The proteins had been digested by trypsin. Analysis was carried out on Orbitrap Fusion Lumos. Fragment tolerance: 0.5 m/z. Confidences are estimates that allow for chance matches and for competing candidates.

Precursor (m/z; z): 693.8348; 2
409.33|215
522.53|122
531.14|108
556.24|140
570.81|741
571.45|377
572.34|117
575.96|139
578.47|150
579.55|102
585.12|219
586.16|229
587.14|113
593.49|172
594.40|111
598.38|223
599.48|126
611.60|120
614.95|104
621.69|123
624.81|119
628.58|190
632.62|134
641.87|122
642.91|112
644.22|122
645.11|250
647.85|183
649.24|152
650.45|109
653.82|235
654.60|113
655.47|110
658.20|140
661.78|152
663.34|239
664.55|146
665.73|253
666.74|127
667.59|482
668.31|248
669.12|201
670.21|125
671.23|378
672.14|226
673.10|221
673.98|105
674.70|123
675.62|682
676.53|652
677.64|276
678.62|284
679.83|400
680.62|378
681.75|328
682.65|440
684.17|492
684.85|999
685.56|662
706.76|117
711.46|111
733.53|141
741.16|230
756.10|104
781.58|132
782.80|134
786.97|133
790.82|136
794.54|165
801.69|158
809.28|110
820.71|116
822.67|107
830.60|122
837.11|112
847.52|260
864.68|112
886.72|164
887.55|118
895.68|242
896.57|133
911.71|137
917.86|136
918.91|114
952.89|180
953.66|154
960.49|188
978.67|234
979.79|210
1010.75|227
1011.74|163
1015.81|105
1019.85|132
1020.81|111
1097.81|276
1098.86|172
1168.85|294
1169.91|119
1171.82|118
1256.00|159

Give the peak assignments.
522.53: y_4, 680.62: y_6, 895.68: y_8, 1010.75: y_9, 1097.81: y_10, 1168.85: y_11, 794.54: b_8, 978.67: b_10, 847.52: b_9-H2O, 593.49: y_5 or b_6, 684.85: precursor-H2O++, 896.57: y_8 iso1, 1011.74: y_9 iso1, 1098.86: y_10 iso1, 1169.91: y_11 iso1

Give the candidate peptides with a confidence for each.
- MSASDTNSAIYVK (very high, 99%)

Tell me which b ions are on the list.
b8 and b10.

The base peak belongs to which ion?
The ion precursor-H2O++ gives the peak at m/z 684.85; it corresponds to the whole peptide after loss of water.

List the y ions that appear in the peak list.
y4, y6, y8, y9, y10 and y11.

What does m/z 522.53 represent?
Ion: y_4. m/z: 522.53. Corresponds to the last 4 residues (IYVK), charge 1+.